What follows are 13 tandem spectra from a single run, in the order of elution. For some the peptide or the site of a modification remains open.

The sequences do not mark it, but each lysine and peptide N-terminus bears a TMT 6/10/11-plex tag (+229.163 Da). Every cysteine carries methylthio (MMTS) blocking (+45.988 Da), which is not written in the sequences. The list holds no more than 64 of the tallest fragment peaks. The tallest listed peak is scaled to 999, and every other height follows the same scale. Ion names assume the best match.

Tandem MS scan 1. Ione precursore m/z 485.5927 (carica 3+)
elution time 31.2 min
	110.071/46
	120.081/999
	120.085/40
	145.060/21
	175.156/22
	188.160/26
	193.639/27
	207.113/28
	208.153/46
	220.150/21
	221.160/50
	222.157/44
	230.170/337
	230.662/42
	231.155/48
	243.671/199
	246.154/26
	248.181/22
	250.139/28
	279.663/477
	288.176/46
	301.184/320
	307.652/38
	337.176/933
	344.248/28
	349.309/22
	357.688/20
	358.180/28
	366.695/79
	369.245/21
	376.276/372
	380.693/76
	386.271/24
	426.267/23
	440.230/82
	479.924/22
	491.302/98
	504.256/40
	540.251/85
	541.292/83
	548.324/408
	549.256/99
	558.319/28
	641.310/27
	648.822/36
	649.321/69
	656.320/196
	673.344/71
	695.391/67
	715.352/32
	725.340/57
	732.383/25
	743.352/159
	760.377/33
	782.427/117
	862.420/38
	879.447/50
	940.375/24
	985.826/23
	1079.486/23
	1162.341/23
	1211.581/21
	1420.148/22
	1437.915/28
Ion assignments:
mz,ion
376.276,y1
491.302,y2
246.154,y2 2+
548.324,y3
695.391,y4
782.427,y5
386.271,b1
193.639,b1 2+
558.319,b3
279.663,b3 2+
673.344,b4
337.176,b4 2+
760.377,b5
380.693,b5 2+
1079.486,b8
540.251,b8 2+
879.447,y6-H2O
426.267,b2-NH3
541.292,b3-NH3
656.320,b4-NH3
743.352,b5-NH3
732.383,a5
120.081,imm(F)
230.170,tag ion
Putative IDs: {"RGDDSFGDK": "very high"}
Bonds covered: 7 of 8
Taxon: Oryctolagus cuniculus

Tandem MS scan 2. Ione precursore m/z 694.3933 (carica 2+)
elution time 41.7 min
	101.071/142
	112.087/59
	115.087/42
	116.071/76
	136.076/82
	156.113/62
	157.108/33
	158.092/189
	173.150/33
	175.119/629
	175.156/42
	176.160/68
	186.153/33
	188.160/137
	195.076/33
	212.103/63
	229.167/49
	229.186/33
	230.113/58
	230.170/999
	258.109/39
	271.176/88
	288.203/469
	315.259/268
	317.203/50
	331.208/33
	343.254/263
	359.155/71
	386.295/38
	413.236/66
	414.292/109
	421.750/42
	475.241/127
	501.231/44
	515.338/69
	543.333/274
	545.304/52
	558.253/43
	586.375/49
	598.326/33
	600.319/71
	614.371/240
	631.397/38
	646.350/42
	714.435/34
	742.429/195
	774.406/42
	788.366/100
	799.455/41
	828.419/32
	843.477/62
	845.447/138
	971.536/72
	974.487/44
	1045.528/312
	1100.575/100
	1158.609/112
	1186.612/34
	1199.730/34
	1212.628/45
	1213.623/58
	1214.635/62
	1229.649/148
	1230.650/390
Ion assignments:
mz,ion
175.119,y1
288.203,y2
545.304,y4
646.350,y5
774.406,y6
845.447,y7
974.487,y8
1045.528,y9
343.254,b1
414.292,b2
543.333,b3
614.371,b4
742.429,b5
843.477,b6
971.536,b7
1100.575,b8
157.108,y1-H2O
158.092,y1-NH3
271.176,y2-NH3
828.419,y7-NH3
315.259,a1
386.295,a2
515.338,a3
586.375,a4
714.435,a5
212.103,int. QT-H2O
230.113,int. QT
258.109,int. QE
359.155,int. TQE
101.071,imm(Q)
112.087,imm(R-NH3)
230.170,tag ion
Putative IDs: {"LAEAQTQELR": "very high"}
Bonds covered: 9 of 9
Taxon: Oryctolagus cuniculus

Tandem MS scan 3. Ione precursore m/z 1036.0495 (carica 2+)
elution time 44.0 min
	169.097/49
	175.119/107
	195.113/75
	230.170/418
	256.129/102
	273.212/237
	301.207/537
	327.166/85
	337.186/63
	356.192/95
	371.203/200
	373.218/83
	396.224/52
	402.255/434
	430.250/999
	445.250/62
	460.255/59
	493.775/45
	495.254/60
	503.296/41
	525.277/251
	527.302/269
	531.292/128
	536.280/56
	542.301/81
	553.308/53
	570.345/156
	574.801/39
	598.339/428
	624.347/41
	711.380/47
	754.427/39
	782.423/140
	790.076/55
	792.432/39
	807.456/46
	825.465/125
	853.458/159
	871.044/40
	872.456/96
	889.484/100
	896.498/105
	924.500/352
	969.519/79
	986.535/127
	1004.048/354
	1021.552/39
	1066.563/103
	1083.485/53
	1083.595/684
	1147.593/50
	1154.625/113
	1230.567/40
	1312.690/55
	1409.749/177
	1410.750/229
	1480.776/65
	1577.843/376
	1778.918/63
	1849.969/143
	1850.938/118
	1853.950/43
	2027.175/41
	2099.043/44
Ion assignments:
mz,ion
175.119,y1
373.218,y3
1147.593,y11
301.207,b1
430.250,b2
527.302,b3
598.339,b4
782.423,b6
853.458,b7
924.500,b8
1021.552,b9
356.192,y3-NH3
553.308,y5-CH4SO
624.347,y6-CH4SO
792.432,y8-CH4SO
889.484,y9-CH4SO
986.535,y10-CH4SO
1083.595,y11-CH4SO
1154.625,y12-CH4SO
1312.690,y14-CH4SO
1409.749,y15-CH4SO
1577.843,y17-CH4SO
273.212,a1
402.255,a2
570.345,a4
754.427,a6
825.465,a7
896.498,a8
1004.048,precursor-CH4SO 2+
169.097,int. PA
195.113,int. PP
256.129,int. APS
327.166,int. APSA
337.186,int. AAPP
460.255,int. PPPPA
495.254,int. PAPSAA
531.292,int. PPPPAA
230.170,tag ion
1410.750,y15-CH4SO 13C
Putative IDs: {"AEPAPSAAPPPPAAPM(ox)PTR": "very high"}
Bonds covered: 10 of 18
Taxon: Oryctolagus cuniculus

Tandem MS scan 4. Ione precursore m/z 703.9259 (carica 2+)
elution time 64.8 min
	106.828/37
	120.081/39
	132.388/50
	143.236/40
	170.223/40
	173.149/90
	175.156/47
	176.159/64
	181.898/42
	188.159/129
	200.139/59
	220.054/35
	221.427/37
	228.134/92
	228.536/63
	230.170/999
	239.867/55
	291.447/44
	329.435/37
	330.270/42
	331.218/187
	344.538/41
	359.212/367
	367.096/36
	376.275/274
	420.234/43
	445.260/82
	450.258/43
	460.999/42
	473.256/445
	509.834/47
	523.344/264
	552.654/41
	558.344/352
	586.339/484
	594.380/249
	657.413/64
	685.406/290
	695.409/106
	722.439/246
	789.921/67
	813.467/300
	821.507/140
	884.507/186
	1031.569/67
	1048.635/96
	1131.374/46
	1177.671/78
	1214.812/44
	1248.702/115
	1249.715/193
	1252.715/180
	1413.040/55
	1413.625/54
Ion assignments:
mz,ion
376.275,y1
523.344,y2
594.380,y3
722.439,y4
821.507,y5
1048.635,y7
359.212,b1
473.256,b2
586.339,b3
685.406,b4
813.467,b5
884.507,b6
1031.569,b7
331.218,a1
445.260,a2
558.344,a3
657.413,a4
695.409,precursor-NH3 2+
200.139,int. NL-CO
228.134,int. NL
120.081,imm(F)
230.170,tag ion
Putative IDs: {"ENLVQAFK": "very high"}
Bonds covered: 7 of 7
Taxon: Oryctolagus cuniculus

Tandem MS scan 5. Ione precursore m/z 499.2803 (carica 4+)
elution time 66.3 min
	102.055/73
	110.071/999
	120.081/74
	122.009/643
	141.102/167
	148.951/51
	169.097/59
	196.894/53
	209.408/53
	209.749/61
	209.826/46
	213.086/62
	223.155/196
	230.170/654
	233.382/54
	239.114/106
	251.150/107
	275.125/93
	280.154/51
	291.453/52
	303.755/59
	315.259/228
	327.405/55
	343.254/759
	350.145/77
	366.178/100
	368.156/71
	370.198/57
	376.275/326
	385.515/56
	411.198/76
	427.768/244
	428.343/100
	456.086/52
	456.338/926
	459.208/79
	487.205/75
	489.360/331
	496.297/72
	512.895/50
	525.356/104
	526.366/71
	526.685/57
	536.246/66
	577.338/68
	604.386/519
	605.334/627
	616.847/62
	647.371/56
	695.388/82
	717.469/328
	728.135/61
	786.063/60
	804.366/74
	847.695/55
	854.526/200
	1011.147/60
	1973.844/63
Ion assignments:
mz,ion
376.275,y1
489.360,y2
604.386,y3
717.469,y4
854.526,y5
427.768,y5 2+
496.297,y6 2+
695.388,y10 2+
343.254,b1
456.338,b2
605.334,b3
315.259,a1
428.343,a2
577.338,a3
141.102,int. PA-CO
169.097,int. PA
223.155,int. HI-CO
239.114,int. TH
251.150,int. HI
275.125,int. HH
350.145,int. ETH-H2O
366.178,int. HID
368.156,int. ETH
536.246,int. PAETH
102.055,imm(E)
110.071,imm(H)
230.170,tag ion
Putative IDs: {"LLCPAETHHIDIK": "very high"}
Bonds covered: 9 of 12
Taxon: Oryctolagus cuniculus

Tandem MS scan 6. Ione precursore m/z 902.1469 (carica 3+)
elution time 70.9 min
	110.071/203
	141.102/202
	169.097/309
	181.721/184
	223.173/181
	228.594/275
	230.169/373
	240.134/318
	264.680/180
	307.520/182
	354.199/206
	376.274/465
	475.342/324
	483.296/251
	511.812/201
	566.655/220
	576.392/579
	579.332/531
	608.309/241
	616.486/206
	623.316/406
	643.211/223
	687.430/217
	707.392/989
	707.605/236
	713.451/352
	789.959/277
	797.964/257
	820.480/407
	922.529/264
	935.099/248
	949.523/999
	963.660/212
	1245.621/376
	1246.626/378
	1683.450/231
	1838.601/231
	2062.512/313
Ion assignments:
mz,ion
376.274,y1
475.342,y2
576.392,y3
713.451,y4
1245.621,y9
623.316,y9 2+
579.332,b3
707.392,b4
820.480,b5
949.523,b6
141.102,int. PA-CO
169.097,int. PA
240.134,int. PAA
110.071,imm(H)
230.169,tag ion
1246.626,y9 13C
Putative IDs: {"SYVQLEPAAGTLPCGQTHTVK": "high"}
Bonds covered: 9 of 20
Taxon: Oryctolagus cuniculus

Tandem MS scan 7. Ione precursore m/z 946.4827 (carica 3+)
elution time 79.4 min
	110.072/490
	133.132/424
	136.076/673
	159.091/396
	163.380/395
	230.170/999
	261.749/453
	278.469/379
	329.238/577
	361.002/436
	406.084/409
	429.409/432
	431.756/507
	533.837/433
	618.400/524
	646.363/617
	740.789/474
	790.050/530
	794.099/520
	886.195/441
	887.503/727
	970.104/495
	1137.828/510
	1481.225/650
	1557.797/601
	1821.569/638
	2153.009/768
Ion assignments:
mz,ion
618.400,y3
329.238,b1
646.363,b4
887.503,b6
110.072,imm(H)
136.076,imm(Y)
159.091,imm(W)
230.170,tag ion
Putative IDs: {"VSETLQEIYSSEWDGHEELK": "low"}

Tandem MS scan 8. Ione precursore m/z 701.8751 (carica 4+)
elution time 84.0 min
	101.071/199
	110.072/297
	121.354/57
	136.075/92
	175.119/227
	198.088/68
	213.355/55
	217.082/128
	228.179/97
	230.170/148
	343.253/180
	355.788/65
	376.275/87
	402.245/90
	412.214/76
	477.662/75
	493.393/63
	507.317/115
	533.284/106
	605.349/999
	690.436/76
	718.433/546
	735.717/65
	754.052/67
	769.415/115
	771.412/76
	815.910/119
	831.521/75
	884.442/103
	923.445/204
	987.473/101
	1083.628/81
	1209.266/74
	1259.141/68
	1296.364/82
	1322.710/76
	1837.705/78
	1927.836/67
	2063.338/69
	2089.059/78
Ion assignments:
mz,ion
175.119,y1
402.245,y3
533.284,y4
769.415,y6
884.442,y7
923.445,y15 2+
987.473,y16 2+
343.253,b1
605.349,b3
718.433,b4
831.521,b5
1259.141,b19 2+
690.436,a4
217.082,int. SE
101.071,imm(Q)
110.072,imm(H)
136.075,imm(Y)
230.170,tag ion
Putative IDs: {"LFDLIQSELYTRPDDVHMNIR": "very high"}
Bonds covered: 11 of 20

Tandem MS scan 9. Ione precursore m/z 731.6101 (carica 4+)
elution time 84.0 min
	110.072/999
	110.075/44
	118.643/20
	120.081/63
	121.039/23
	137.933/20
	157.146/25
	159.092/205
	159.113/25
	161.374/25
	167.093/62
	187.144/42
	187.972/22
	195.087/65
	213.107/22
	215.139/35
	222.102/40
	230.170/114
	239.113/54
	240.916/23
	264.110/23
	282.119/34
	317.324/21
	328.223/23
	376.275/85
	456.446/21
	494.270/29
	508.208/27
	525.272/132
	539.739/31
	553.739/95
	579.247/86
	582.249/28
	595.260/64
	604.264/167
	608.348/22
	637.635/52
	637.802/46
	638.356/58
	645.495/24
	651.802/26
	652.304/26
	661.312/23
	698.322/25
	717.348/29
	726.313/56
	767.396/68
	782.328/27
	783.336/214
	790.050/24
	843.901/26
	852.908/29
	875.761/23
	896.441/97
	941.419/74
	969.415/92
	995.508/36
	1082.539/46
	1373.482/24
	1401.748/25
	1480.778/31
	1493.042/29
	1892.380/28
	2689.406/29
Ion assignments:
mz,ion
376.275,y1
525.272,y2
638.356,y3
767.396,y4
896.441,y5
995.508,y6
1082.539,y7
508.208,b2
579.247,b3
726.313,b4
783.336,b5
969.415,b6
553.739,b7 2+
604.264,b8 2+
717.348,b10 2+
852.908,b13 2+
595.260,b8-H2O 2+
651.802,b9-H2O 2+
843.901,b13-H2O 2+
698.322,a4
941.419,a6
167.093,int. GH-CO
187.144,int. TI-CO
195.087,int. GH
215.139,int. TI
239.113,int. HT
264.110,int. GHS-H2O
282.119,int. GHS
328.223,int. TII
110.072,imm(H)
120.081,imm(F)
159.092,imm(W)
230.170,tag ion
652.304,b9-H2O 2+ 13C
Putative IDs: {"CEAFGWHTIIVDGHSVEELCK": "very high"}
Bonds covered: 16 of 20
Taxon: Oryctolagus cuniculus

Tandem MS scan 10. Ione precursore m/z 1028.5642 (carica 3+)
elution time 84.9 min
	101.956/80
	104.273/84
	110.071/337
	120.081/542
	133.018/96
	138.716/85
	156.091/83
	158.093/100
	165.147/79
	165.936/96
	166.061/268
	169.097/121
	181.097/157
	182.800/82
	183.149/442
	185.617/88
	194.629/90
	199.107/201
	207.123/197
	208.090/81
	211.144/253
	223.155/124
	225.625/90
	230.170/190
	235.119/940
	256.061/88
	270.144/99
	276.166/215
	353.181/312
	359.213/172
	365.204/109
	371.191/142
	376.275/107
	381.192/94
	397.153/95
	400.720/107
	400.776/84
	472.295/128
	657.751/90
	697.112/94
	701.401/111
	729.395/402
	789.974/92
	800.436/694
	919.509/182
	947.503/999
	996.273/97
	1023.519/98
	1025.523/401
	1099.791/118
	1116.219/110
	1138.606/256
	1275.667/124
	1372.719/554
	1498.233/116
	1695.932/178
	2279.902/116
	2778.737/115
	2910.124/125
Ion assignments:
mz,ion
276.166,y2
1025.523,y9
1138.606,y10
1275.667,y11
1372.719,y12
1695.932,y15
359.213,b1
472.295,b2
729.395,b4
800.436,b5
947.503,b6
158.093,y1-NH3
701.401,a4
919.509,a6
169.097,int. AP
181.097,int. PT-H2O
183.149,int. PL-CO
199.107,int. PT
207.123,int. PH-CO
211.144,int. PL
235.119,int. PH
270.144,int. PTA
353.181,int. LQE-H2O
371.191,int. LQE
110.071,imm(H)
120.081,imm(F)
230.170,tag ion
Putative IDs: {"ELQEAFPTATAPLLPHITATSFLETR": "high"}
Bonds covered: 11 of 25
Taxon: Oryctolagus cuniculus

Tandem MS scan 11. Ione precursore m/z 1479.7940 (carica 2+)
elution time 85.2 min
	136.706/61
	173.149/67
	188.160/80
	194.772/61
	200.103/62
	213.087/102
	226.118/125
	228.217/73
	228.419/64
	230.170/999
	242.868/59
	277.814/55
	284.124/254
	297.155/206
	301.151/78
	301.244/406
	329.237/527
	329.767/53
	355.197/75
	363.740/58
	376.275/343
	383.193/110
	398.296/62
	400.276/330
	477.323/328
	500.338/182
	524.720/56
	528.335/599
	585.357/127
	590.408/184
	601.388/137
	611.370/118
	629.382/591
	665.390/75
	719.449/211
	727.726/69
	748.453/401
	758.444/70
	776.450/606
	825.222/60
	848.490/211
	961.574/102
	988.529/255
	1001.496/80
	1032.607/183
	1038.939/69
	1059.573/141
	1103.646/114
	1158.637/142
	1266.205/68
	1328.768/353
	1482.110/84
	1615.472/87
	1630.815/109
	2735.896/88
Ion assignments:
mz,ion
376.275,y1
477.323,y2
590.408,y3
719.449,y4
848.490,y5
961.574,y6
1032.607,y7
1103.646,y8
1328.768,y10
329.237,b1
400.276,b2
528.335,b3
629.382,b4
776.450,b5
988.529,b7
1059.573,b8
1158.637,b9
1630.815,b13
611.370,b4-H2O
758.444,b5-H2O
301.244,a1
500.338,a3
601.388,a4
748.453,a5
200.103,int. AQ
213.087,int. PD
226.118,int. PQ
284.124,int. PDA
297.155,int. PQA
301.151,int. AQT
383.193,int. PDAV
230.170,tag ion
Putative IDs: {"VAQTFPDAVIDEDPQAALEELTK": "very high"}
Bonds covered: 17 of 22
Taxon: Oryctolagus cuniculus

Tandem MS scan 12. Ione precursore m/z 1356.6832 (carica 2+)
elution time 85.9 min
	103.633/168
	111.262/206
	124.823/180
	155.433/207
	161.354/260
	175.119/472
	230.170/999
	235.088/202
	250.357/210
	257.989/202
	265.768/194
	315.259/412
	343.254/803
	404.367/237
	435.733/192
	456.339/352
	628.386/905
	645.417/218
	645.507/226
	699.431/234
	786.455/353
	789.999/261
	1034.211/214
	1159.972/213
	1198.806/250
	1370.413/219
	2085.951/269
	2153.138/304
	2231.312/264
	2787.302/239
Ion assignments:
mz,ion
175.119,y1
343.254,b1
456.339,b2
628.386,b4
786.455,b6
315.259,a1
230.170,tag ion
Putative IDs: {"LLGDASVSFTENCVLGIQANTER": "high"}
Bonds covered: 5 of 22

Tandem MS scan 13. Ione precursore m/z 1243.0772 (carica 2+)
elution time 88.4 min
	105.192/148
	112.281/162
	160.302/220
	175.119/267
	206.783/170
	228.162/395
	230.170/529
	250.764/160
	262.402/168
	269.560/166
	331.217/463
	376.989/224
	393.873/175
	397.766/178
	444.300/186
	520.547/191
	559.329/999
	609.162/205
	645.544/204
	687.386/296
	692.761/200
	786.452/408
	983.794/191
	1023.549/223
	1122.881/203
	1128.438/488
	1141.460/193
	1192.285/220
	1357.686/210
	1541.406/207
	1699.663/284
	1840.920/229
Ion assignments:
mz,ion
175.119,y1
1128.438,y9
1699.663,y14
331.217,b1
444.300,b2
559.329,b3
687.386,b4
786.452,b5
1357.686,b10
230.170,tag ion
Putative IDs: {"TLDQVLEDVDQCCQALSQR": "high"}
Bonds covered: 7 of 18
Taxon: Oryctolagus cuniculus

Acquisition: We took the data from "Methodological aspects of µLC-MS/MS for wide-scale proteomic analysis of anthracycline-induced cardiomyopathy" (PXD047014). Sampled organism(s): Oryctolagus cuniculus. Sample conditions: strain: New Zealand White; material: left ventricular myocardium; tmt channels: daunorubicin-treated and saline control, 3 animals each. Digestion protease: trypsin. Spectra were recorded on Q Exactive using HCD fragmentation.